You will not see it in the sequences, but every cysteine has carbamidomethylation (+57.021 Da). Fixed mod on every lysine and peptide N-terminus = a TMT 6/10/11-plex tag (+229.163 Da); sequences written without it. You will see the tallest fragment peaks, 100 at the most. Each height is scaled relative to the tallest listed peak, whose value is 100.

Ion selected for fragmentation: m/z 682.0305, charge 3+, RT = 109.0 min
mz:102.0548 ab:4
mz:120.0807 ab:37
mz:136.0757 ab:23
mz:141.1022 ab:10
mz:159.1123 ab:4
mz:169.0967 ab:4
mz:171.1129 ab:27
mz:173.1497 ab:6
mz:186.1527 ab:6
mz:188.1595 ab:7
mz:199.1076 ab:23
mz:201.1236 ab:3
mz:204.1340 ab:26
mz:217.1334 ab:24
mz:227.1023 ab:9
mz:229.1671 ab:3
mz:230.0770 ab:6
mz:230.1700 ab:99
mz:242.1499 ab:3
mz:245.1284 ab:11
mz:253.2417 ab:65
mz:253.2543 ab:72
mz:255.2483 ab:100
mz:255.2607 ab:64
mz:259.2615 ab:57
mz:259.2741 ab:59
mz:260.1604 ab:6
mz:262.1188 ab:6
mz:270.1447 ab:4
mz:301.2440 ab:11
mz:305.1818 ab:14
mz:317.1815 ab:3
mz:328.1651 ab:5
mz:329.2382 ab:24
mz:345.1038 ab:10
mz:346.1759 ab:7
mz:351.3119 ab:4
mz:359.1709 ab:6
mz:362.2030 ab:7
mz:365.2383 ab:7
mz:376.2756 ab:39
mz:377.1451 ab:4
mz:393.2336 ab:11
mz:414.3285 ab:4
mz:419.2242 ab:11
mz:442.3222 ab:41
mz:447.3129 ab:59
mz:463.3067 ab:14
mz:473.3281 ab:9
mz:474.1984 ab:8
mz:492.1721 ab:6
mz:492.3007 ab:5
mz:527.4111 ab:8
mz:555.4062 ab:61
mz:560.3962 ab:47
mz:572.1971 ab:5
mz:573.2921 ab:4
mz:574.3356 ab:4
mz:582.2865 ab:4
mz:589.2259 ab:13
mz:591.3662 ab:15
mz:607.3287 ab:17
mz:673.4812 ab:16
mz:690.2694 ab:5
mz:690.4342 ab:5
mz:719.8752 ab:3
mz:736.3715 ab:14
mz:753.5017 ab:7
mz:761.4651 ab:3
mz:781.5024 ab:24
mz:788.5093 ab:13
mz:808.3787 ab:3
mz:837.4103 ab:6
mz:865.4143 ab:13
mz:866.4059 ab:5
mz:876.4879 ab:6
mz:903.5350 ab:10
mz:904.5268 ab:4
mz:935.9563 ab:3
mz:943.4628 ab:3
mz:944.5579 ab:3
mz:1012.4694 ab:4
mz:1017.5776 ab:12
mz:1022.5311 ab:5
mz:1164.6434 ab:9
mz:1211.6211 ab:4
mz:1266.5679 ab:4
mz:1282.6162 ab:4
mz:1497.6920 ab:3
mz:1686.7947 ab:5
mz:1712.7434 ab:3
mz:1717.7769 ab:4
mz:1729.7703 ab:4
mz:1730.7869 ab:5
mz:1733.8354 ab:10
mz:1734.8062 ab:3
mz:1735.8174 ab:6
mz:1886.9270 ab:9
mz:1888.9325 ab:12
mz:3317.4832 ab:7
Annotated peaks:
230.1700: cleaved tag
376.2756: y1
120.0807: immonium F
136.0757: immonium Y
607.3287: b3
591.3662: y3
736.3715: b4
463.3067: y2
865.4143: b5
393.2336: b1
365.2383: a1
690.4342: y4
492.3007: b2
574.3356: y3-NH3
102.0548: immonium E
761.4651: y5
Suggested sequence: YVDEEFRDAVQSK
P(correct): 0.90
Modifications: only the fixed ones; Calculated monoisotopic mass: 2043.0679 Da; Precursor mass error: +0.9 ppm; Explained intensity: 20%; Backbone bonds with an ion: 10 of 12; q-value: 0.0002; Source protein: Small subunit ribosomal protein S17 (MGAL_10B006883, A0A8B6GJ45); Protein positions: 105-117; Stretches of unproven order: F6-D8

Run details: Sample from Mytilus galloprovincialis. The sample: material: oocytes; multiplexed conditions: seawater control, DMSO 1.5 M, ethylene glycol 1.5 M, each cryoprotectant with flash freezing or monitored slow freezing; fraction: 3. The peptides result from digestion with trypsin. The spectra were recorded on LTQ Orbitrap Elite.